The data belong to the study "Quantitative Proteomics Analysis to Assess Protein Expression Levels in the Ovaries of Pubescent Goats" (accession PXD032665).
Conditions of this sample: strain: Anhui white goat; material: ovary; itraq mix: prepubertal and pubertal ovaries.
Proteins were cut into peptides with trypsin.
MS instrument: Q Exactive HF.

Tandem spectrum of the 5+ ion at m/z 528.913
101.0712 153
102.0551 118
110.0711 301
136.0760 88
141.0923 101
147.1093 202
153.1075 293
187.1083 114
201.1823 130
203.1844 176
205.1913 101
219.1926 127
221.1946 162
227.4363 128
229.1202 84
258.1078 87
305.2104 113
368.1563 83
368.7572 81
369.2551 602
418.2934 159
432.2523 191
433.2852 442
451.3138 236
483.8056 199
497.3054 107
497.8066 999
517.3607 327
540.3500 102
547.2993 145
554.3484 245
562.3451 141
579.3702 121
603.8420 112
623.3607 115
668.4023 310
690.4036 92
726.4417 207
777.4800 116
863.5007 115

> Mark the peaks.
* 101.0712 = immonium Q
* 102.0551 = immonium E
* 110.0711 = immonium H
* 258.1078 = internal-QE
* 305.2104 = whole tag
* 368.1563 = internal-TEH
* 369.2551 = b(1)++
* 432.2523 = y(4)++
* 433.2852 = b(2)++
* 451.3138 = y(1)
* 497.8066 = b(3)++
* 547.2993 = y(6)++
* 554.3484 = b(4)++
* 562.3451 = y(2)-NH3
* 579.3702 = y(2)
* 603.8420 = y(7)++
* 668.4023 = b(6)++
* 726.4417 = y(3)
* 863.5007 = y(4)

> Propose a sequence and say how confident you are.
[iTRAQ8plex]-K[iTRAQ8plex]QELLDVLTEHFQK[iTRAQ8plex], probability 0.99